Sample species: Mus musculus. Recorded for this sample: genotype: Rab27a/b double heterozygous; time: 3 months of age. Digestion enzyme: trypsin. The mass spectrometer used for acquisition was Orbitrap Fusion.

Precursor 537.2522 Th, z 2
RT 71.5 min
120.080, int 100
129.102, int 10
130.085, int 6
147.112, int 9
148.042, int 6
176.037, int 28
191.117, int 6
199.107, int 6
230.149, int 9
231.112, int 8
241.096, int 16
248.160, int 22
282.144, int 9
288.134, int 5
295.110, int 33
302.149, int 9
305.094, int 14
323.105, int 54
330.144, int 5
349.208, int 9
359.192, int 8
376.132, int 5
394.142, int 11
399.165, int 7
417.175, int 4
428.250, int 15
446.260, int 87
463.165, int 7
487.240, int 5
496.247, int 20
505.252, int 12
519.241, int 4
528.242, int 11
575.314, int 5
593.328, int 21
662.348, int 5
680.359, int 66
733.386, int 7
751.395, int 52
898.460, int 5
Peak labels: immonium F (120.080) | y(4) (446.260) | y(6) (680.359) | b(2) (323.105) | y(7) (751.395) | a(2) (295.110) | b(1) (176.037) | y(2) (248.160) | y(5) (593.328) | y(4)-H2O (428.250) | b(2)-H2O (305.094) | prec-CH4SO^2 (505.252) | b(3) (394.142) | prec-H2O^2 (528.242) | y(1)-H2O (129.102) | y(2)-H2O (230.149) | y(1) (147.112) | y(3) (349.208) | y(7)-H2O (733.386) | b(4)-H2O (463.165) | internal-PT (199.107) | y(1)-NH3 (130.085) | a(1) (148.042) | y(8) (898.460) | b(3)-H2O (376.132) | y(5)-H2O (575.314) | y(6)-H2O (662.348) | b(3)-CH4SO (330.144) | b(4)-CH4SO (417.175)
Best candidate: [+27.9949]-M[+15.9949]FASFPTTK (high)
Mods: formylation on the N-terminus and oxidation on M1 | Calculated mass: 1072.4899 Da | Precursor error: -0.1 ppm | Intensity explained: 87% | Neutral mass: 1072.490 Da | Order taken from the database: none